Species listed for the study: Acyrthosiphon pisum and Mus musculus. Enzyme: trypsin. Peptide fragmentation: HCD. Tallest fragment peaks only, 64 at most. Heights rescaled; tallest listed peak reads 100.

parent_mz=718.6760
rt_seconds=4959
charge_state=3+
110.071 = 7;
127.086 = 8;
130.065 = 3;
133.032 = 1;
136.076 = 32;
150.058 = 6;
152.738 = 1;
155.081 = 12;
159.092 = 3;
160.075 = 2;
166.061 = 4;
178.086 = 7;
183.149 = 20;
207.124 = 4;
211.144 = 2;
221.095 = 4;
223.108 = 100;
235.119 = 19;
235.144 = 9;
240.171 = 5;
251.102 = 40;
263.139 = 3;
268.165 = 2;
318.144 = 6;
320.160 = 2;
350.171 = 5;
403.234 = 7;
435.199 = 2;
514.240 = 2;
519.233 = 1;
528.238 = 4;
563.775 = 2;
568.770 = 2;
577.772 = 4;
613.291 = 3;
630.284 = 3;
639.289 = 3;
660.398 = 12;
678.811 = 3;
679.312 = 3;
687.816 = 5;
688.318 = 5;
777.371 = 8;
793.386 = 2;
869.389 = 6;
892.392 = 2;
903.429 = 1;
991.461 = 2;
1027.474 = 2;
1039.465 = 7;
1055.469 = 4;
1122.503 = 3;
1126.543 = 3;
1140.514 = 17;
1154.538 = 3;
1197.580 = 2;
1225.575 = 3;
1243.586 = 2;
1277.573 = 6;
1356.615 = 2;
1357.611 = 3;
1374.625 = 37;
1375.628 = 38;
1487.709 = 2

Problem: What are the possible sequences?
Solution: SYVYGPIPHTFDRDWVAM (very high, 99%)

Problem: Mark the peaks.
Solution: 110.071 immonium H, 127.086 internal GP-CO, 136.076 immonium Y, 150.058 y1, 155.081 internal GP, 159.092 immonium W, 183.149 internal PI-CO, 207.124 internal PH-CO, 211.144 internal PI, 221.095 y2, 223.108 a2, 235.119 internal PH, 235.144 internal YV-CO, 251.102 b2, 263.139 internal YV, 268.165 internal GPI, 318.144 internal YGP, 320.160 y3, 350.171 b3, 630.284 y10-H2O++, 639.289 y10++, 678.811 y11-H2O++, 679.312 y11-H2O++ M+1, 687.816 y11++, 688.318 y11++ M+1, 777.371 y6, 892.392 y7, 1039.465 y8, 1122.503 y9-H2O, 1140.514 y9, 1277.573 y10, 1356.615 y11-H2O, 1357.611 y11-H2O M+1, 1374.625 y11, 1375.628 y11 M+1, 1487.709 y12

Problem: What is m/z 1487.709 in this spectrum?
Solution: The identity of the m/z 1487.709 peak is y12: the last 12 residues (IPHTFDRDWVAM), charge 1+.

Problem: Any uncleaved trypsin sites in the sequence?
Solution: Missed cleavage count: 1; located after R13.

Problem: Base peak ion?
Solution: The signal at m/z 223.108 is annotated a2: the first 2 residues (SY), charge 1+, minus CO.

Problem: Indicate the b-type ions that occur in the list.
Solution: b2 and b3.